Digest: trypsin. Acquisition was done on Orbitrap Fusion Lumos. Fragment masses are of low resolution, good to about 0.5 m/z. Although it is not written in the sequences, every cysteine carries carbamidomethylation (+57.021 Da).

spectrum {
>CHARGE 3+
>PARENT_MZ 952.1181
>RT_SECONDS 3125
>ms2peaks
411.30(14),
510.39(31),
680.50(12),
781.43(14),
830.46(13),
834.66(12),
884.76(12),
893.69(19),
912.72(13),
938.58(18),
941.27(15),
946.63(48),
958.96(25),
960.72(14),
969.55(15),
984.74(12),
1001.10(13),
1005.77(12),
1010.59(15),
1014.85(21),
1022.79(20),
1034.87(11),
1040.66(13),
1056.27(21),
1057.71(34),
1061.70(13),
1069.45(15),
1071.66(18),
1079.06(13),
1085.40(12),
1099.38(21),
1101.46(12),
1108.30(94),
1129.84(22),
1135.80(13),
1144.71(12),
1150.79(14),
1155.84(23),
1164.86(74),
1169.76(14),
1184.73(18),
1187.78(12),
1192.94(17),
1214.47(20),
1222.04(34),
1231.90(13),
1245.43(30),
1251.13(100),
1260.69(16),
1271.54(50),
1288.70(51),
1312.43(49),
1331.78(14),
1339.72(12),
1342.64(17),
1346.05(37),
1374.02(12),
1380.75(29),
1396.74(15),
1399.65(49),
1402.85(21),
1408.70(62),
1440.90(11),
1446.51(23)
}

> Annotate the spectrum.
510.39 y15+++ or b5-NH3
680.50 y6
781.43 y7
893.69 y18++
938.58 b9
958.96 y19++
969.55 y9
1056.27 y10
1069.45 b10
1108.30 y22++
1164.86 y23++
1184.73 y11
1214.47 y24++
1271.54 y12
1331.78 b27-H2O++
1342.64 y13
1399.65 y14

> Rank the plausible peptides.
QGQNVIGLQMGSNKGASQSGMTGYGMPR
Match probability: 0.99
Alternative assignments: none close

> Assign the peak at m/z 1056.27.
The m/z 1056.27 peak is y10, meaning the last 10 residues (SGMTGYGMPR), charge 1+.

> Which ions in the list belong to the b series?
b9 and b10.

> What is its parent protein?
Transgelin (TAGLN3, A0A6J0V565), residues 169 to 196.

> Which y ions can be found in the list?
y6, y7, y9, y10, y11, y12, y13, y14, y18, y19, y22, y23 and y24.